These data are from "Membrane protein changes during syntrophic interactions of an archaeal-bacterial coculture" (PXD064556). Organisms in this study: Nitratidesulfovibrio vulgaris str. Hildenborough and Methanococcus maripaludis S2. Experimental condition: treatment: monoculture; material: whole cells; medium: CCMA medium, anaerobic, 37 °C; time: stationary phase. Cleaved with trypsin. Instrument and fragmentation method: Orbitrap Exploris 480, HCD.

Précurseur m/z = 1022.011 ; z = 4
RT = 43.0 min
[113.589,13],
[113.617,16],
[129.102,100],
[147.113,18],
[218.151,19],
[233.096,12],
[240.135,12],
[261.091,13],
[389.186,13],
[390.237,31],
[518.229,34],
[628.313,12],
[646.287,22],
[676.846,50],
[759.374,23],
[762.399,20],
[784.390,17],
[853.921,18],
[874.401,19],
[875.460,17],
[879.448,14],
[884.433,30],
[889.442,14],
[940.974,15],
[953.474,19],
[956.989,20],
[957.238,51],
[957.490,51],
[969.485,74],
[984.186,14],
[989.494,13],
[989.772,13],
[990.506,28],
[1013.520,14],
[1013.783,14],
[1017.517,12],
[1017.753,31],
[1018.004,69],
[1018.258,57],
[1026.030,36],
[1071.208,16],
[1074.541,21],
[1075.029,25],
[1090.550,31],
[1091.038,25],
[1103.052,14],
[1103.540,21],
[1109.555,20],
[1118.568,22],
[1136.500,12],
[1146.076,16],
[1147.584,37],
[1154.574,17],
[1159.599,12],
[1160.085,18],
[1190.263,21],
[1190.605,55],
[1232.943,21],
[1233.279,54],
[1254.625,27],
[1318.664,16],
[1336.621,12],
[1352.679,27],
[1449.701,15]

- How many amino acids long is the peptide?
  Residue count: 37.

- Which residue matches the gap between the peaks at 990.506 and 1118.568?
  Peak-to-peak difference 128.062; matches glutamine (Q), residue mass 128.059.

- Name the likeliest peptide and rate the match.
  MEKEQLDFDTVLKEAQELGIAETNPHQDISGLDTAAK
Reliability: secure, 99%

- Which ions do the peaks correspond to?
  [(129.102, "y1-H2O"), (969.485, "y19++"), (1018.004, "b17++"), (1233.279, "y34+++ M+1"), (957.238, "y35++++ M+1"), (957.490, "y35++++ M+2"), (676.846, "y13++"), (1026.030, "y20++"), (518.229, "b4"), (1017.753, "precursor-NH3++++"), (1090.550, "y21++"), (390.237, "y4"), (884.433, "y17++"), (990.506, "y10"), (1254.625, "y24++"), (1352.679, "y13"), (759.374, "b6"), (646.287, "b5"), (1118.568, "y11"), (1074.541, "b18++"), (1232.943, "y34+++"), (1109.555, "y31+++"), (956.989, "y35++++"), (762.399, "y8"), (874.401, "b7"), (953.474, "b16++"), (218.151, "y2"), (147.113, "y1"), (853.921, "b14++"), (1154.574, "y22++"), (784.390, "y15++"), (1071.208, "y30+++"), (1318.664, "y25++"), (1146.076, "y22-NH3++"), (940.974, "y18++"), (1449.701, "b12"), (1103.052, "b19++"), (879.448, "y25+++"), (889.442, "b15++"), (261.091, "b2"), (389.186, "b3"), (1017.517, "precursor-H2O++++"), (1159.599, "b20++"), (233.096, "a2"), (1336.621, "b11"), (628.313, "y12++"), (1136.500, "b9")]